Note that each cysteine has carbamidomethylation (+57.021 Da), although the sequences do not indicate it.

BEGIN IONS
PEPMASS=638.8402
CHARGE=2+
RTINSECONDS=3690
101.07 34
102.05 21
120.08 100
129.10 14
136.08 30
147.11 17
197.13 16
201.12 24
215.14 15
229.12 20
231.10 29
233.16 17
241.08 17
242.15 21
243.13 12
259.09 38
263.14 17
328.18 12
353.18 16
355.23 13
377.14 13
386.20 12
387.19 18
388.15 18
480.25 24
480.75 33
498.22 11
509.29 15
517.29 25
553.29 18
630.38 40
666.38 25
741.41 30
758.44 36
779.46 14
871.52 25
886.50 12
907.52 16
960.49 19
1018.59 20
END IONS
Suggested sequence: EEFLQLLQEK, confident
Mods: none
Formula: C58H93N13O19
Mass error: -4.1 ppm
Intensity explained: 58%
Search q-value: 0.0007
From protein: Trichohyalin-like (LOC116293435, A0A6P8HLV7)
Measured neutral mass: 1275.666 Da
Ions assigned: [(147.11, "y1"), (517.29, "y4"), (630.38, "y5"), (758.44, "y6"), (871.52, "y7"), (1018.59, "y8"), (259.09, "b2"), (129.10, "y1-H2O"), (386.20, "y3-H2O"), (387.19, "y3-NH3"), (741.41, "y6-NH3"), (241.08, "b2-H2O"), (388.15, "b3-H2O"), (102.05, "a1"), (231.10, "a2"), (242.15, "int(LQ)"), (355.23, "int(LQL)"), (101.07, "imm. Q"), (120.08, "imm. F")]

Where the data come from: The sample derives from Actinia fragacea. Conditions of this sample: extract: SDT buffer protein extract, trypsin digest. The digestion used trypsin. How were the spectra acquired? On Q Exactive HF, using HCD.